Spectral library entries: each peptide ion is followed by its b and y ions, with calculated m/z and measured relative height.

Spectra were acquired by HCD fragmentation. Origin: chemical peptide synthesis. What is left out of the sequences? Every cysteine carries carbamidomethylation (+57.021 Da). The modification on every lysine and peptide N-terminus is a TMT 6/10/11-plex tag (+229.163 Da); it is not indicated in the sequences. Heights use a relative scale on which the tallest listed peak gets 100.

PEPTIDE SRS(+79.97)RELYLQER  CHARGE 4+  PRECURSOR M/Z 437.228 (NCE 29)
175.119[55] "y_1"
216.614[4] "y_3++"
273.156[9] "y_4++"
304.162[29] "y_2"
309.153[23] "b_5+++"
346.848[24] "b_6+++"
401.202[11] "b_7+++"
432.220[100] "y_3"
463.226[16] "b_5++"
519.768[41] "b_6++"
545.304[58] "y_4"
601.300[52] "b_7++"
657.842[10] "b_8++"
708.367[16] "y_5"
821.452[8] "y_6"

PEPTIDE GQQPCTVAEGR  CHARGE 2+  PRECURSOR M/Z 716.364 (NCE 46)
175.119[45] "y_1"
232.140[77] "y_2"
287.192[41] "b_1"
415.250[70] "b_2"
432.220[9] "y_4"
531.289[10] "y_5"
543.309[100] "b_3"
632.336[9] "y_6"
800.392[13] "b_5"
889.420[29] "y_8"
901.440[9] "b_6"

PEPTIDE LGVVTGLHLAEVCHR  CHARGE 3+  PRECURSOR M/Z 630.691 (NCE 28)
175.119[11] "y_1"
312.178[4] "y_2"
442.724[3] "y_7++"
472.209[7] "y_3"
499.344[4] "b_3"
503.816[100] "b_8++"
511.253[39] "y_8++"
560.358[37] "b_9++"
567.795[3] "y_9++"
571.277[14] "y_4"
595.877[26] "b_10++"
598.413[6] "b_4"
646.830[2] "y_11++"
660.398[18] "b_11++"
699.460[4] "b_5"
700.320[21] "y_5"
709.932[5] "b_12++"
756.482[25] "b_6"
771.357[71] "y_6"
858.477[3] "b_14++"
869.566[49] "b_7"
884.441[39] "y_7"
1021.500[8] "y_8"

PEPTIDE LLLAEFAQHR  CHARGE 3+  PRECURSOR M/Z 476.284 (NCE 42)
156.593[2] "y_2++"
175.119[34] "y_1"
256.140[2] "y_4++"
312.178[15] "y_2"
329.675[2] "y_5++"
343.254[66] "b_1"
440.236[17] "y_3"
456.338[100] "b_2"
511.274[35] "y_4"
569.422[68] "b_3"
640.460[34] "b_4"
658.342[26] "y_5"
769.502[17] "b_5"
787.385[10] "y_6"
858.422[7] "y_7"
916.570[1] "b_6"

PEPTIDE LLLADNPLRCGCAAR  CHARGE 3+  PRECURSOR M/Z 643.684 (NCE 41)
175.119[100] "y_1"
246.156[9] "y_2"
317.193[8] "y_3"
343.254[79] "b_1"
425.692[2] "y_7++"
456.338[82] "b_2"
477.224[6] "y_4"
482.234[2] "y_8++"
530.761[16] "y_9++"
534.245[27] "y_5"
569.422[58] "b_3"
587.782[91] "y_10++"
618.387[4] "b_9++"
640.460[25] "b_4"
645.296[3] "y_11++"
680.814[4] "y_12++"
694.276[47] "y_6"
726.913[3] "b_11++"
737.356[6] "y_13++"
755.486[73] "b_5"
793.898[13] "y_14++"
806.929[9] "b_12++"
842.447[3] "b_13++"
869.529[29] "b_6"
877.966[4] "b_14++"
1079.666[1] "b_8"

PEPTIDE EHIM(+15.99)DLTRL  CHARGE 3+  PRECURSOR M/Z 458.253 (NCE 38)
132.102[1] "y_1"
248.639[23] "b_2++"
288.203[3] "y_2"
305.182[5] "b_3++"
359.213[53] "b_1"
378.699[3] "b_4++"
389.251[19] "y_3"
436.213[6] "b_5++"
496.272[100] "b_2"
502.335[21] "y_4"
609.356[4] "b_3"
617.362[17] "y_5"
764.397[5] "y_6"

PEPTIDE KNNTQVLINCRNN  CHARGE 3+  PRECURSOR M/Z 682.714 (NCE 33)
133.061[22] "y_1"
247.104[4] "y_2"
294.218[4] "b_1++"
351.239[7] "b_2++"
403.205[3] "y_3"
408.261[20] "b_3++"
458.784[29] "b_4++"
522.814[100] "b_5++"
563.235[6] "y_4"
572.348[89] "b_6++"
587.428[4] "b_1"
628.890[77] "b_7++"
685.432[40] "b_8++"
742.453[11] "b_9++"
790.362[28] "y_6"
815.514[3] "b_3"
822.469[4] "b_10++"
903.447[26] "y_7"
1002.515[17] "y_8"
1044.620[3] "b_5"
1130.573[8] "y_9"
1231.621[3] "y_10"
1459.707[2] "y_12"

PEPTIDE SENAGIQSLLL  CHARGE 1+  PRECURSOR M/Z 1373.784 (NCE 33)
317.202[11] "b_1"
446.245[29] "b_2"
560.288[42] "b_3"
631.325[48] "b_4"
688.346[89] "b_5"
801.430[100] "b_6"
929.489[94] "b_7"
1016.521[90] "b_8"
1129.605[72] "b_9"
1242.689[55] "b_10"

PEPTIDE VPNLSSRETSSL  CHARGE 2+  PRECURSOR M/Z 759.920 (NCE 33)
219.134[3] "y_2"
329.239[100] "b_1"
492.295[4] "b_7++"
540.334[2] "b_3"
556.817[3] "b_8++"
595.804[6] "y_11++"
607.341[2] "b_9++"
650.857[3] "b_10++"
653.418[4] "b_4"
740.450[3] "b_5"
779.389[2] "y_7"
827.482[2] "b_6"
866.421[3] "y_8"
979.505[2] "y_9"
1093.548[2] "y_10"
1190.601[74] "y_11"

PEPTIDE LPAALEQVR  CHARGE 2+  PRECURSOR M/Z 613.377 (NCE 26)
175.119[15] "y_1"
274.187[2] "y_2"
343.254[100] "b_1"
402.246[10] "y_3"
442.253[1] "y_8++"
511.344[2] "b_3"
582.381[6] "b_4"
644.373[2] "y_5"
695.465[5] "b_5"
715.410[2] "y_6"
786.447[1] "y_7"
824.508[7] "b_6"
883.500[47] "y_8"
952.567[3] "b_7"
1051.635[2] "b_8"

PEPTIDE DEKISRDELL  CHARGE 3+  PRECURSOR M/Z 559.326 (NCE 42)
132.102[53] "y_1"
245.186[25] "y_2"
345.197[92] "b_1"
416.252[78] "b_3++"
472.794[100] "b_4++"
474.240[33] "b_2"
516.310[67] "b_5++"
594.361[8] "b_6++"
601.869[28] "y_8++"
645.357[17] "y_5"
651.875[11] "b_7++"
666.390[69] "y_9++"
716.396[8] "b_8++"
732.389[22] "y_6"
845.473[22] "y_7"

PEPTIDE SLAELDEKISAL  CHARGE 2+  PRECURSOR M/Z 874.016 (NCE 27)
317.202[13] "b_1"
430.286[15] "b_2"
501.323[18] "b_3"
630.366[27] "b_4"
672.892[38] "b_8++"
729.434[92] "b_9++"
743.450[11] "b_5"
760.513[13] "y_5"
772.950[62] "b_10++"
808.469[100] "b_11++"
858.477[53] "b_6"
889.556[46] "y_6"
987.520[9] "b_7"
1004.583[10] "y_7"
1117.667[10] "y_8"
1246.709[6] "y_9"
1317.746[8] "y_10"
1430.830[4] "y_11"